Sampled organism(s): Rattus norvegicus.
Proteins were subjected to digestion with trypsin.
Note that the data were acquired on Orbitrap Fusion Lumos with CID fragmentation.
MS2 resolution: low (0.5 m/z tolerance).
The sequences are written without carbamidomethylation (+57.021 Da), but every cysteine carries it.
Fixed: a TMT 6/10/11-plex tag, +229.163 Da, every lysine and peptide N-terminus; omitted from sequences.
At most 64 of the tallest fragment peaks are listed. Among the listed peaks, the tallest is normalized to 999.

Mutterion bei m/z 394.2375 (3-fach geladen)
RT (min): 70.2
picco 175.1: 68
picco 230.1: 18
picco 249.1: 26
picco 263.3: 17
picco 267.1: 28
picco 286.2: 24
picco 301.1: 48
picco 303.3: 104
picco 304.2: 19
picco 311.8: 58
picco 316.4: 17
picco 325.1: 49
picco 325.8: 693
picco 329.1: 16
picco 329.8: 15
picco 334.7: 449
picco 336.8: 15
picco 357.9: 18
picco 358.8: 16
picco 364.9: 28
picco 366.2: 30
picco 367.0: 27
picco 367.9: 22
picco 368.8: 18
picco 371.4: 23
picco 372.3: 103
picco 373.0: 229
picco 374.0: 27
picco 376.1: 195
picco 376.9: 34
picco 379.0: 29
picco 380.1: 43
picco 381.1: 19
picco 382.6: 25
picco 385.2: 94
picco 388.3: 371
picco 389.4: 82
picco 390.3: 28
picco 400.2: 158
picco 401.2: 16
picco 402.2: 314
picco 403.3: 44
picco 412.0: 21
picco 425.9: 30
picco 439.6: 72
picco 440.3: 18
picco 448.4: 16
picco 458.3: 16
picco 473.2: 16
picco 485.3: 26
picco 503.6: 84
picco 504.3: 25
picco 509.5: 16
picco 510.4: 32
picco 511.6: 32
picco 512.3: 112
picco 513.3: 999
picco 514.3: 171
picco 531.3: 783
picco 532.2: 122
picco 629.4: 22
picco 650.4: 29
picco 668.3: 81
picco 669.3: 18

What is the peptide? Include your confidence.
AVIHEVQR (prob. 95%); or AVLHEVQR (prob. 5%)
Mass alone cannot separate the I and L versions.

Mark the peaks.
y1+	175.1
y3+	402.2
y4+	531.3
y5+	668.3
y5++	334.7
b1+	301.1
b2+	400.2
b3+	513.3
b4+	650.4
b4++	325.8
b7++	503.6
y3-NH3+	385.2
a2+	372.3
a3+	485.3
precursor-H2O+++	388.3
b2+ isotope	401.2
y3+ isotope	403.3
b3+ isotope	514.3
y4+ isotope	532.2
y5+ isotope	669.3

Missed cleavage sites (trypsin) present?
No missed sites.